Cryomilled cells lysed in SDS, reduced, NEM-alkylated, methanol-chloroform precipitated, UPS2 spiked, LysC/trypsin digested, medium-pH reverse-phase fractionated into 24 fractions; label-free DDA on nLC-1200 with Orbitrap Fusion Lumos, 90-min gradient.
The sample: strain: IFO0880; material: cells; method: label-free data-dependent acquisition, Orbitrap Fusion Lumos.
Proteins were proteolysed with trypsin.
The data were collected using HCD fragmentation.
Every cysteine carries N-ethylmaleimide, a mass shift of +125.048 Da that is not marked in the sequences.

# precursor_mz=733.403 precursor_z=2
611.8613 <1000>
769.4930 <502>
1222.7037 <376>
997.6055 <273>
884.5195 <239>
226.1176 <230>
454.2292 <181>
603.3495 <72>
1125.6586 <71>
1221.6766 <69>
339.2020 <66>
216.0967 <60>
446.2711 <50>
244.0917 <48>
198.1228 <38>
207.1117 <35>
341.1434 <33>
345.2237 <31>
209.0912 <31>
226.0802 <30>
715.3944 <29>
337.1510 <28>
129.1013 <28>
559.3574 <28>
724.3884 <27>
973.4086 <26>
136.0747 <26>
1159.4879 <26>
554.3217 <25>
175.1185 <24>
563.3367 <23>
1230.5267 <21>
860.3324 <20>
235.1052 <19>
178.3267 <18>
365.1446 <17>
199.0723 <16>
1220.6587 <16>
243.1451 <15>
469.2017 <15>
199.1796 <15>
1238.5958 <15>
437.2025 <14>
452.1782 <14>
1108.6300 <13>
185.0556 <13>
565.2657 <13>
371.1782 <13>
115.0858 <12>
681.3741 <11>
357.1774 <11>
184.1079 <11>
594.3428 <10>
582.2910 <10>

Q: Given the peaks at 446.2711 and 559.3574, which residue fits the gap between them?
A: Taking the difference yields 113.0863, in agreement with leucine or isoleucine (L/I), residue mass 113.0841.

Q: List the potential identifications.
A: NEPQLDPILTGLR, 99%

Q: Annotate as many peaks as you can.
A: y1+ at 175.1185, internal PQ-CO at 198.1228, a2+ at 216.0967, b2-H2O+ at 226.0802, internal PQ at 226.1176, b2+ at 244.0917, internal PQL at 339.2020, b3+ at 341.1434, y3+ at 345.2237, internal QLD at 357.1774, y4+ at 446.2711, b4-NH3+ at 452.1782, internal PQLD at 454.2292, b4+ at 469.2017, y10-H2O++ at 554.3217, y5+ at 559.3574, y10++ at 563.3367, b5-NH3+ at 565.2657, b5+ at 582.2910, y11-NH3++ at 603.3495, y11++ at 611.8613, precursor-H2O++ at 724.3884, y7+ at 769.4930, y8+ at 884.5195, y9+ at 997.6055, y10-NH3+ at 1108.6300, y10+ at 1125.6586, y11+ at 1222.7037

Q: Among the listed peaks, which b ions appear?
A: b2, b3, b4 and b5.

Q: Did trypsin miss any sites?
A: No missed cleavages.